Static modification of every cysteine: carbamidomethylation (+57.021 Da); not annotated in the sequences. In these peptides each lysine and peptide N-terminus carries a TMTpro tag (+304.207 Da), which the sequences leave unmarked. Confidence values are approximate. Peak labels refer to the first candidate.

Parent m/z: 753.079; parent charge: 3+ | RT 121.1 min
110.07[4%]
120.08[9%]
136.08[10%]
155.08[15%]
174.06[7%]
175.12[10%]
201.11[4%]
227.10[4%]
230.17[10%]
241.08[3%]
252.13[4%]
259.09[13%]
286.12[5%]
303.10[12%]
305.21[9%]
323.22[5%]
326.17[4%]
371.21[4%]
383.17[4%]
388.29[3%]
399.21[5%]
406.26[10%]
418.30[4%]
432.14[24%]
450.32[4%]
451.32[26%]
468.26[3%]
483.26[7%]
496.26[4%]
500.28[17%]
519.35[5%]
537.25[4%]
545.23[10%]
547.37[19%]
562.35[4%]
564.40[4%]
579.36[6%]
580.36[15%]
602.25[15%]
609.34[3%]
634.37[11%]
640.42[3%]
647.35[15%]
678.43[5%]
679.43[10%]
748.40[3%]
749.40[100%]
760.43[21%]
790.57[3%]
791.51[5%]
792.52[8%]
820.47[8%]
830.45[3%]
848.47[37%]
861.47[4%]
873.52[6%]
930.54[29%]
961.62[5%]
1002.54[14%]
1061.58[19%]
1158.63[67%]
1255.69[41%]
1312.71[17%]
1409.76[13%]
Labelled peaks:
mz,ion
175.12,y1
500.28,y4
647.35,y5
760.43,y6
873.52,y7
930.54,y8
1061.58,y9
1158.63,y10
1255.69,y11
1312.71,y12
1409.76,y13
406.26,b1
519.35,b2
634.37,b3
749.40,b4
848.47,b5
1002.54,b7
483.26,y4-NH3
830.45,b5-H2O
820.47,a5
155.08,int PG
227.10,int PE
252.13,int PGP
286.12,int PMG
326.17,int PEV
383.17,int GPPM
399.21,int PMGI
496.26,int PPMGI
537.25,int PGPPMG
609.34,int PPMGIL
120.08,immonium F
305.21,whole tag
Peptide call: TLDDVPGPPMGILFPEVR (0.99)
PTMs: only the fixed ones
Share of listed intensity explained: 67%
Protein: Protein sidekick-2 (Sdk2, Q6V4S5)
Residues: 1300-1317
Species: Mus musculus
Neutral mass: 2256.215 Da
Order not fixed by the main ion series: P15-V17

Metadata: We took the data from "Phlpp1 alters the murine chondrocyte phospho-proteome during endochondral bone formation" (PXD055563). Species of origin: Mus musculus. Recorded for this sample: material: chondrocytes; extract: total protein (unenriched); fraction: 07. The protease here was trypsin. Mass spectrometer: Orbitrap Fusion Lumos.